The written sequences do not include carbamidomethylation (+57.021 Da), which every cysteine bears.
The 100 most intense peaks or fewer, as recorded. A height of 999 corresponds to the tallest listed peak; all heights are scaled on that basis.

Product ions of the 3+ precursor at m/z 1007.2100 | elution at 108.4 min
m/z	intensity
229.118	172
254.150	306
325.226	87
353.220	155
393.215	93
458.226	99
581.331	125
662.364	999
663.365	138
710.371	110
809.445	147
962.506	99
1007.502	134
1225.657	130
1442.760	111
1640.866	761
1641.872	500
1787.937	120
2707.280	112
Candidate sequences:
  EVLSAAPGVVLDEVPTPLQAAGKDPSFVGR (weak)
Neutral mass: 3018.608 Da
Marked peaks: 662.364 -> y6 | 1640.866 -> y16 | 1641.872 -> y16 M+1 | 254.150 -> internal PGV | 229.118 -> b2 | 353.220 -> internal PGVV | 663.365 -> y6 M+1 | 581.331 -> internal PGVVLD | 1442.760 -> y14 | 962.506 -> y9

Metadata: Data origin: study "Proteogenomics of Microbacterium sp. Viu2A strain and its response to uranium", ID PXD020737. The origin of the sample is Microbacterium sp. Sample conditions: strain: Viu2A. enzyme=trypsin. Acquired on Q Exactive HF.